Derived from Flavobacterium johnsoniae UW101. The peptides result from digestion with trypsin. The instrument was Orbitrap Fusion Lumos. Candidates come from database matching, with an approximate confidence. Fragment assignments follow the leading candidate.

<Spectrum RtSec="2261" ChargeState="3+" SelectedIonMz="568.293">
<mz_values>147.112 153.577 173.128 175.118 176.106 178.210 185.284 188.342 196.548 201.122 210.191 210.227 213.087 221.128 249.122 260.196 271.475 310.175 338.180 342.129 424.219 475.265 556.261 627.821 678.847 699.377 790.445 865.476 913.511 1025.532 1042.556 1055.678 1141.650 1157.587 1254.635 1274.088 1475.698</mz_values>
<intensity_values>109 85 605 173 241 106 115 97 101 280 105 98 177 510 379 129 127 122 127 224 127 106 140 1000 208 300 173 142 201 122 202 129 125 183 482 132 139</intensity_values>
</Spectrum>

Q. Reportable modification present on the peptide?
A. Negative.

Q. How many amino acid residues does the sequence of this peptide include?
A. Length: 14 residues.

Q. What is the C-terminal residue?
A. Lysine (K)

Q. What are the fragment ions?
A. y10++ (627.821), a2 (173.128), TF-CO internal (221.128), y10 (1254.635), TF internal (249.122), y5 (699.377), b2 (201.122), PDE internal (342.129), y8 (1042.556), y7 (913.511), y9 (1157.587), PD internal (213.087), PDETI internal (556.261), y3 (424.219), y8-NH3 (1025.532), y2 (310.175), y1 (147.112)

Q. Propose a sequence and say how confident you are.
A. VTFTPDETIFKNYK, almost certain, 99%